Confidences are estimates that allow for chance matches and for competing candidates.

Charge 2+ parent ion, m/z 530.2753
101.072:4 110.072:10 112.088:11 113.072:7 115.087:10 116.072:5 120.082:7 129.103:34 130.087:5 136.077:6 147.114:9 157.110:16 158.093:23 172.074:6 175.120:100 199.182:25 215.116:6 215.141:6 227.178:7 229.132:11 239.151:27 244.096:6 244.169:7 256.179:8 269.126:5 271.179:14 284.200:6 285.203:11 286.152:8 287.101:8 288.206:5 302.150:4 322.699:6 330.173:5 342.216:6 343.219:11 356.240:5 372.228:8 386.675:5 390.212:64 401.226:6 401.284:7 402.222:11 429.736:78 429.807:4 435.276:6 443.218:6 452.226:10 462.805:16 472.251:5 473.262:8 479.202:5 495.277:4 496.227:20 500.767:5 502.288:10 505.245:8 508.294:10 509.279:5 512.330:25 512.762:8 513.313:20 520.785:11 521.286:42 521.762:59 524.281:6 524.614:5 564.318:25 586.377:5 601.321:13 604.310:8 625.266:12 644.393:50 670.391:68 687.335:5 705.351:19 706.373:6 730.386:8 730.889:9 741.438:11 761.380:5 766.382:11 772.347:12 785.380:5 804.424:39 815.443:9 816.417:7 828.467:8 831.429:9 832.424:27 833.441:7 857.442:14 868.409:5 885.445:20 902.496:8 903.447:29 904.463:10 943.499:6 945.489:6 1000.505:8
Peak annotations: 175.120 [y_1]; 288.206 [y_2]; 435.276 [y_3]; 564.318 [y_4]; 766.382 [y_6]; 903.447 [y_7]; 452.226 [y_7 2+]; 496.227 [b_4]; 625.266 [b_5]; 772.347 [b_6]; 386.675 [b_6 2+]; 885.445 [b_7]; 443.218 [b_7 2+]; 157.110 [y_1-H2O]; 158.093 [y_1-NH3]; 271.179 [y_2-NH3]; 479.202 [b_4-NH3]; 868.409 [b_7-NH3]; 521.762 [prec-NH3 2+]; 110.072 [imm(H)]; 112.088 [imm(R-NH3)]; 120.082 [imm(F)]
First choice: RHSDEFLR
Reliability: confident, 99%
Other possibilities: none found
Modified residues: none | Molecular formula: C45H70N16O14 | Calculated monoisotopic mass: 1058.5257 Da | Mass error: +9.7 ppm | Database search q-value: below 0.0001 | Source protein: Asparagine--tRNA ligase (asnS, Q72G53) | Protein positions: 111-118 | Protein's organism: Nitratidesulfovibrio vulgaris | Precursor neutral mass: 1058.536 Da | Stretches of unproven order: S3-D4

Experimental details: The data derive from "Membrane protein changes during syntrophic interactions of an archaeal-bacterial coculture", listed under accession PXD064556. Organisms in this study: Nitratidesulfovibrio vulgaris str. Hildenborough and Methanococcus maripaludis S2. Digestion of the proteins employed trypsin. These are HCD spectra acquired on Orbitrap Exploris 480.